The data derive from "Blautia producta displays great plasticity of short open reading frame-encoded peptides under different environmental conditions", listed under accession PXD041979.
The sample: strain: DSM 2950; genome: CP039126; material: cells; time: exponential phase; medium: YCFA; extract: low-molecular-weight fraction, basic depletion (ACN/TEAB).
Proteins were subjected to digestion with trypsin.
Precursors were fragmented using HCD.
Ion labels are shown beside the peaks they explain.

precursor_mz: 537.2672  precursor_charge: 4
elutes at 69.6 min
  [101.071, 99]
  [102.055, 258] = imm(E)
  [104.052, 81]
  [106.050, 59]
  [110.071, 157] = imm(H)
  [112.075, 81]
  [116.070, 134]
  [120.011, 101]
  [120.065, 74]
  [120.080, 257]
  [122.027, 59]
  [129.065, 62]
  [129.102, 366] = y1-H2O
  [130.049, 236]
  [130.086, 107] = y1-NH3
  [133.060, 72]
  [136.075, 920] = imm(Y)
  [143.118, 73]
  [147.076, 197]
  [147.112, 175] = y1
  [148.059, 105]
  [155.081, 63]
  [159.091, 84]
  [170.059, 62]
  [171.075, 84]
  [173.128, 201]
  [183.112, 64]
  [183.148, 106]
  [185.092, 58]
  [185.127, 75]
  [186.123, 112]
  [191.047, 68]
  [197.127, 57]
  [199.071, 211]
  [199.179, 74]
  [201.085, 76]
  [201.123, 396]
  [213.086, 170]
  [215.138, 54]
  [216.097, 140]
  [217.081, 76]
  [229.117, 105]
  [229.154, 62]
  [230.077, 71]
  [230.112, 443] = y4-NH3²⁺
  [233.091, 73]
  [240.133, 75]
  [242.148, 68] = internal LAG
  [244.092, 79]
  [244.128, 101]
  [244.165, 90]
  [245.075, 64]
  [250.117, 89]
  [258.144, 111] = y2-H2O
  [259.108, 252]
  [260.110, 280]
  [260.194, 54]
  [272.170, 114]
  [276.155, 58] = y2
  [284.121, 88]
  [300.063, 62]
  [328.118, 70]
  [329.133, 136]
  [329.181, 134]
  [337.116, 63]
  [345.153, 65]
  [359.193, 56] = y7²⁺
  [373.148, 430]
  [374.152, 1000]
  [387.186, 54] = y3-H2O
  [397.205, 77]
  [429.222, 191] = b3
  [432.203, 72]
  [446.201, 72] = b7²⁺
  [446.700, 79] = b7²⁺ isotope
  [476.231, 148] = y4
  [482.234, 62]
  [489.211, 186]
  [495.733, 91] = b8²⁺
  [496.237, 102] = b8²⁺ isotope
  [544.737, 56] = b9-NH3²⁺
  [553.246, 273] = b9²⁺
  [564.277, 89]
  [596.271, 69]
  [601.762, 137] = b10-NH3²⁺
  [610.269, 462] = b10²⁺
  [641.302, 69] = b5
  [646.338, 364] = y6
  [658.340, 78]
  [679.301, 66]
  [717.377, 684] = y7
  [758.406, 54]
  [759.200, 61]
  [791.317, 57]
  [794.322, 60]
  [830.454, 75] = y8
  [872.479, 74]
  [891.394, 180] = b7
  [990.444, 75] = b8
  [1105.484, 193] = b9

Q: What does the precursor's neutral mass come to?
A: Applying (m/z − 1.00728) × 4 yields 2145.040 Da.

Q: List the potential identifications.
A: {"KYHPDSYVDNPLAGLAEEK": "almost certain, 99%"}

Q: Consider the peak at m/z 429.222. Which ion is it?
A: m/z: 429.222 | Ion: b3 | Description: the first 3 residues (KYH), charge 1+

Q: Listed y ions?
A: y1, y2, y4, y6, y7 and y8.

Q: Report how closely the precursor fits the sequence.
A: +0.9 ppm, based on a calculated m/z of 537.2667.